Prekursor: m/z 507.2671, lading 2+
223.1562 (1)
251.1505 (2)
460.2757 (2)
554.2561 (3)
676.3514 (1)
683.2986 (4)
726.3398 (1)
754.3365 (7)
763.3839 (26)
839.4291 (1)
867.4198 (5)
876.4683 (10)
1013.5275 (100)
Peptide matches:
1. HISTDEALK: 0.99
Mods: none
Calculated mass: 1012.5189 Da
Precursor error: +0.7 ppm
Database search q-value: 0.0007
Protein match: Peroxisomal bifunctional enzyme (Ehhadh, Q9DBM2)
Protein positions: 155-163
Organism: Mus musculus
Neutral mass: 1012.520 Da
Fragment matches: a2 = 223.1562 | b2 = 251.1505 | y4 = 460.2757 | b5 = 554.2561 | y6 = 676.3514 | b6 = 683.2986 | a7 = 726.3398 | b7 = 754.3365 | y7 = 763.3839 | a8 = 839.4291 | b8 = 867.4198 | y8 = 876.4683 | parent = 1013.5275

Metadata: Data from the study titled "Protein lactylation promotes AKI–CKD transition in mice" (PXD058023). Species: Mus musculus. Sample conditions: material: kidney. Peptides were produced with trypsin as the protease. MS used: timsTOF Pro. Peaks come from MaxQuant's processed lists, in which most multiply charged fragments are given as 1+.